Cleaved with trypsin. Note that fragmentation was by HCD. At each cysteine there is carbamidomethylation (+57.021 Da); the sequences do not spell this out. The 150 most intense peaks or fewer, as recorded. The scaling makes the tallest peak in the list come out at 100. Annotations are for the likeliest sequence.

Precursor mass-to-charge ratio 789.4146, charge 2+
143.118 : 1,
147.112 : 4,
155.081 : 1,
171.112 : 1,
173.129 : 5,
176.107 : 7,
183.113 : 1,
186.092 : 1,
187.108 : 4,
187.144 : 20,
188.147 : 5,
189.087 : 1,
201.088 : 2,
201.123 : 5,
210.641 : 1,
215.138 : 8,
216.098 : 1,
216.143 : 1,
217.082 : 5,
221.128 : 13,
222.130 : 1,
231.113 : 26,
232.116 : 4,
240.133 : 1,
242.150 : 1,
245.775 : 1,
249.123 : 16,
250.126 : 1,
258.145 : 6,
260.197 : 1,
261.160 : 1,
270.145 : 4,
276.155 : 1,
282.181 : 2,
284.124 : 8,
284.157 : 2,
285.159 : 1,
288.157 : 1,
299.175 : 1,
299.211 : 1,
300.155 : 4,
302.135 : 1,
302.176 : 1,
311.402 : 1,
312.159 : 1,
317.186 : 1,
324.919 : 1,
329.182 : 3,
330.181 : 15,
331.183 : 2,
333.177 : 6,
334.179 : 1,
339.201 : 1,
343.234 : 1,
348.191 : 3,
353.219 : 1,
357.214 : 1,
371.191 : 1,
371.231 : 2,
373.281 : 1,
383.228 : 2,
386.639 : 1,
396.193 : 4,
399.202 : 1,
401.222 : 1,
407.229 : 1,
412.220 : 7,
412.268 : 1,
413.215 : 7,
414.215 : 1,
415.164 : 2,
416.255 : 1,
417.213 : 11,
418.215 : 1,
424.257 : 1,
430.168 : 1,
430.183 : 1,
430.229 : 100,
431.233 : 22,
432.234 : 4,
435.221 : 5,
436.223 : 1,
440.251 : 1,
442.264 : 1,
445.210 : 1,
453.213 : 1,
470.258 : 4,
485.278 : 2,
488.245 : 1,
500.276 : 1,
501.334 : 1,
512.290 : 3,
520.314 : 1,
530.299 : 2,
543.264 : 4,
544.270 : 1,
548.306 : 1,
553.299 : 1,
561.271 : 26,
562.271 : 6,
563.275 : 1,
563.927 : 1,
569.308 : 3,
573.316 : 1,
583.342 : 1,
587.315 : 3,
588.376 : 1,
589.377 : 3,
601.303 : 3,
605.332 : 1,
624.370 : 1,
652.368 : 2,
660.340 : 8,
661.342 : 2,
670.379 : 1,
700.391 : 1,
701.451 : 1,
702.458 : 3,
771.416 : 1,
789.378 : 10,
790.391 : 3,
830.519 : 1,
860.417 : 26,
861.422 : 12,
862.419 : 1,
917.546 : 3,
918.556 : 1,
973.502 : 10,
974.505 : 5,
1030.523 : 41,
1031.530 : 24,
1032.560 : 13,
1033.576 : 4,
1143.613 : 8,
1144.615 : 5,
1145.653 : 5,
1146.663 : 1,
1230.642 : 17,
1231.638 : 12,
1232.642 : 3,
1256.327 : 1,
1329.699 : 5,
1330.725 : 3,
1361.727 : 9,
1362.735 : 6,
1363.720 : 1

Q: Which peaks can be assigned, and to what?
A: 147.112 [y1]; 276.155 [y2]; 333.177 [y3]; 430.229 [y4]; 561.271 [y5]; 660.340 [y6]; 860.417 [y8]; 973.502 [y9]; 1030.523 [y10]; 1143.613 [y11]; 1230.642 [y12]; 1329.699 [y13]; 249.123 [b2]; 348.191 [b3]; 435.221 [b4]; 548.306 [b5]; 605.332 [b6]; 258.145 [y2-H2O]; 412.220 [y4-H2O]; 543.264 [y5-H2O]; 231.113 [b2-H2O]; 330.181 [b3-H2O]; 417.213 [b4-H2O]; 530.299 [b5-H2O]; 587.315 [b6-H2O]; 221.128 [a2]; 407.229 [a4]; 520.314 [a5]; 143.118 [LG-CO internal]; 155.081 [PG internal]; 171.112 [LG internal]; 173.129 [TV-CO internal]; 183.113 [TV-H2O internal]; 187.108 [VS internal]; 201.088 [AE internal]; 201.123 [TV internal]; 242.150 [GIA internal]; 270.145 [TVS-H2O internal]; 284.124 [PGE internal]; 288.157 [TVS internal]; 300.155 [AEV internal]; 357.214 [VSLG internal]; 371.191 [GIAE internal]; 371.231 [SLGI internal]; 415.164 [MPGE internal]; 222.130 [a2 isotope]; 232.116 [b2-H2O isotope]; 250.126 [b2 isotope]; 331.183 [b3-H2O isotope]; 334.179 [y3 isotope]; 418.215 [b4-H2O isotope]; 431.233 [y4 isotope]; 432.234 [y4 2nd isotope]; 436.223 [b4 isotope]; 544.270 [y5-H2O isotope]; 562.271 [y5 isotope]; 563.275 [y5 2nd isotope]; 661.342 [y6 isotope]; 861.422 [y8 isotope]; 862.419 [y8 2nd isotope]; 974.505 [y9 isotope]; 1031.530 [y10 isotope]; 1144.615 [y11 isotope]; 1231.638 [y12 isotope]; 1232.642 [y12 2nd isotope]

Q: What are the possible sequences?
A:
1) FTVSLGIAEVMPGEK - 99%